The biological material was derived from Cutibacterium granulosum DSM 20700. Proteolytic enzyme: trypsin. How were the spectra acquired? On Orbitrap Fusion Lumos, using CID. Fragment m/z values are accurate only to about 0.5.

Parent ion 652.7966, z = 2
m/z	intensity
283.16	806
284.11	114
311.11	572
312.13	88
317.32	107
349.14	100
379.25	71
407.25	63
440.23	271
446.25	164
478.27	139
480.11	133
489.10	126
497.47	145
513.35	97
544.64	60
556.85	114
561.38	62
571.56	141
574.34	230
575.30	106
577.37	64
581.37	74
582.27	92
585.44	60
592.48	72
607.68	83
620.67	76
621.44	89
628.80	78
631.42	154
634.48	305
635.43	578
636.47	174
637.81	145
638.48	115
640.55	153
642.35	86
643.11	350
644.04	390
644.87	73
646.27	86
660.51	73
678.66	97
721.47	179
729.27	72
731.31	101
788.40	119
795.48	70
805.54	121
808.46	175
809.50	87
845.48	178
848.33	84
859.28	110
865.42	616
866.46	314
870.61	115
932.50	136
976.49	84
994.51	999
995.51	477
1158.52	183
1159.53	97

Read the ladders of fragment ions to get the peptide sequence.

The precursor's neutral mass is 1303.579 Da, given m/z 652.7966 and charge 2+.

y ladder, read from the C-terminal end, beginning with water plus a proton (19.018):
y 317.32: +298.30 = an unresolved gap
y 446.25: +128.93 = E
y 574.34: +128.09 = a gap, perhaps K/Q, or A + G
y 721.47: +147.13 = a mass that would fit F, or M(+15.99)
y 808.46: +86.99 = S
y 865.42: +56.96 = G
y 994.51: +129.09 = E
Gap between the last y ion and the whole peptide (MH+): 310.08 = a gap, perhaps F + Y, or M(+15.99) + Y

Reading the b ions from the N-terminus, with a proton (1.007) as the start:
b2 311.11: +310.10 = a gap, perhaps F + Y, or M(+15.99) + Y
b3 440.23: +129.12 = E
b 731.31: +291.08 = a gap, perhaps C(+57.02) + M, or K/Q + Y
b 788.40: +57.09 = G
b 859.28: +70.88 = A
b 1158.52: +299.24 = a gap, perhaps L/I + W
Spacing between the final b ion and MH+ minus water: 128.06 = K/Q

From b 1158.52, y 317.32 and the neutral mass: 170.25 = a gap, perhaps A + V, or G + L/I

What the steps support is {310.10}EGS{147.13}GAE{170.25}(K/Q); they leave the rest open.

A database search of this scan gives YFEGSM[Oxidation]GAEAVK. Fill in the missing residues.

YF weighs 310.132, for the gap of 310.10.
M[Oxidation] weighs 147.035, for the gap of 147.13.
AV weighs 170.106, for the gap of 170.25.
The whole peptide comes to 1303.575 Da, against 1303.579 measured.

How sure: 99%
Explained peaks:
317.32,y(3) +AVK
446.25,y(4) +E
574.34,y(6) +GA
721.47,y(7) +M[Oxidation]
808.46,y(8) +S
865.42,y(9) +G
994.51,y(10) +E
571.56,y(11)^2 +F
311.11,b(2) +YF
440.23,b(3) +E
731.31,b(6) +GSM[Oxidation]
788.40,b(7) +G
859.28,b(8) +A
1158.52,b(11) +EAV
976.49,y(10)-18
283.16,a(2)
644.04,parent-18^2
575.30,y(6) iso1
809.50,y(8) iso1
866.46,y(9) iso1
995.51,y(10) iso1
1159.53,b(11) iso1